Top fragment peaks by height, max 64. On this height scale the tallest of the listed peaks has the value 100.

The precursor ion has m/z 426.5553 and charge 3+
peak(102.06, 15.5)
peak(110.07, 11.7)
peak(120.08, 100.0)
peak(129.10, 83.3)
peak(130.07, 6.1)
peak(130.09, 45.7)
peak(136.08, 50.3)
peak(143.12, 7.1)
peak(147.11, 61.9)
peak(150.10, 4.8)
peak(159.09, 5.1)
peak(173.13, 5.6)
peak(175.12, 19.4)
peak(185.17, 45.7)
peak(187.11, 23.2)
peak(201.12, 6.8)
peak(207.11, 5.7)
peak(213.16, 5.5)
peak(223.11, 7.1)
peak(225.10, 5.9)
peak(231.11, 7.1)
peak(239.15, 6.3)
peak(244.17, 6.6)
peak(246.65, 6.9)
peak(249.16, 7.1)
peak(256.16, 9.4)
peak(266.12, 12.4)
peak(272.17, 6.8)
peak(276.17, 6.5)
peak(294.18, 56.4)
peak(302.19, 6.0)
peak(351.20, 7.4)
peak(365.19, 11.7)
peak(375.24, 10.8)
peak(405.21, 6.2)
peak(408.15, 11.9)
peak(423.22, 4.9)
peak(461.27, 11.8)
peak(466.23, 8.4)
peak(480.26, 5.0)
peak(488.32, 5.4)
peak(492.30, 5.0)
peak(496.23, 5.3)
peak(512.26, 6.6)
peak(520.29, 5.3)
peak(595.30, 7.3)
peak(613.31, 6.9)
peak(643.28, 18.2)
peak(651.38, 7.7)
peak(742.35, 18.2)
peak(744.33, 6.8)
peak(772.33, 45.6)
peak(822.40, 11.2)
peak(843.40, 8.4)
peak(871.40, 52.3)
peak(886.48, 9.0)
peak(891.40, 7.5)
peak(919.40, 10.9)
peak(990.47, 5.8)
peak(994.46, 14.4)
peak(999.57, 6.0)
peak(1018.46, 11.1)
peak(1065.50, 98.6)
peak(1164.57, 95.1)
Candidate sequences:
1) LVAH(cam)FTEEFK: 0.65
2) LVAHFTE(cam)EFK: 0.05
The fragments leave the site open.
Fragment annotation (best match):
peak(102.06, 15.5) immonium E
peak(110.07, 11.7) immonium H
peak(120.08, 100.0) immonium F
peak(129.10, 83.3) y1-H2O
peak(130.07, 6.1) unassigned
peak(130.09, 45.7) y1-NH3
peak(136.08, 50.3) unassigned
peak(143.12, 7.1) unassigned
peak(147.11, 61.9) y1
peak(150.10, 4.8) unassigned
peak(159.09, 5.1) unassigned
peak(173.13, 5.6) unassigned
peak(175.12, 19.4) unassigned
peak(185.17, 45.7) a2
peak(187.11, 23.2) unassigned
peak(201.12, 6.8) unassigned
peak(207.11, 5.7) unassigned
peak(213.16, 5.5) b2
peak(223.11, 7.1) unassigned
peak(225.10, 5.9) unassigned
peak(231.11, 7.1) unassigned
peak(239.15, 6.3) unassigned
peak(244.17, 6.6) unassigned
peak(246.65, 6.9) unassigned
peak(249.16, 7.1) unassigned
peak(256.16, 9.4) unassigned
peak(266.12, 12.4) int(AH(cam))
peak(272.17, 6.8) unassigned
peak(276.17, 6.5) y2-H2O
peak(294.18, 56.4) y2
peak(302.19, 6.0) unassigned
peak(351.20, 7.4) unassigned
peak(365.19, 11.7) int(VAH(cam))
peak(375.24, 10.8) unassigned
peak(405.21, 6.2) y3-H2O
peak(408.15, 11.9) unassigned
peak(423.22, 4.9) y3
peak(461.27, 11.8) unassigned
peak(466.23, 8.4) unassigned
peak(480.26, 5.0) unassigned
peak(488.32, 5.4) unassigned
peak(492.30, 5.0) unassigned
peak(496.23, 5.3) unassigned
peak(512.26, 6.6) int(VAH(cam)F)
peak(520.29, 5.3) unassigned
peak(595.30, 7.3) unassigned
peak(613.31, 6.9) unassigned
peak(643.28, 18.2) unassigned
peak(651.38, 7.7) unassigned
peak(742.35, 18.2) unassigned
peak(744.33, 6.8) unassigned
peak(772.33, 45.6) unassigned
peak(822.40, 11.2) unassigned
peak(843.40, 8.4) unassigned
peak(871.40, 52.3) unassigned
peak(886.48, 9.0) unassigned
peak(891.40, 7.5) unassigned
peak(919.40, 10.9) unassigned
peak(990.47, 5.8) unassigned
peak(994.46, 14.4) y7
peak(999.57, 6.0) unassigned
peak(1018.46, 11.1) unassigned
peak(1065.50, 98.6) y8
peak(1164.57, 95.1) y9

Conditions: Sampled organism(s): Trypanosoma brucei. Conditions of this sample: material: cells; time: bloodstream form. Digestion protease: trypsin. Instrument: Q Exactive. Charge deconvolution was applied to those fragments whose charge was readable.